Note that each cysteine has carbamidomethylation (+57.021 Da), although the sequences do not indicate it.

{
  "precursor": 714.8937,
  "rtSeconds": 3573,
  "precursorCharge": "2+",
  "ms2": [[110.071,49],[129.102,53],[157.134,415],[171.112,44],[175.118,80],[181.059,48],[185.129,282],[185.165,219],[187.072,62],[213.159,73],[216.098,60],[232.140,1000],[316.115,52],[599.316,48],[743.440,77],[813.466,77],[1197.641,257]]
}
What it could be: {"AIADEVTIIRDGR": "90%"}
Modified residues: none
Formula: C60H105N19O21
Calculated monoisotopic mass: 1427.7732 Da
Explained intensity: 78%
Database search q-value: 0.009
Stretches of unproven order: A1-I2, A3-D11
Peak identities:
175.118  y1+
232.140  y2+
185.129  b2+
1197.641  b11+
599.316  b11++
813.466  y7-NH3+
157.134  a2+
187.072  int(AD)
316.115  int(ADE)

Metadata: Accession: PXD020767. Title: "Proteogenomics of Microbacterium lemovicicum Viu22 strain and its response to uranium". Sample: Microbacterium sp. LEw-1055. Sample details: strain: Viu22. Peptides were generated by digestion with trypsin. Instrument used: Q Exactive HF.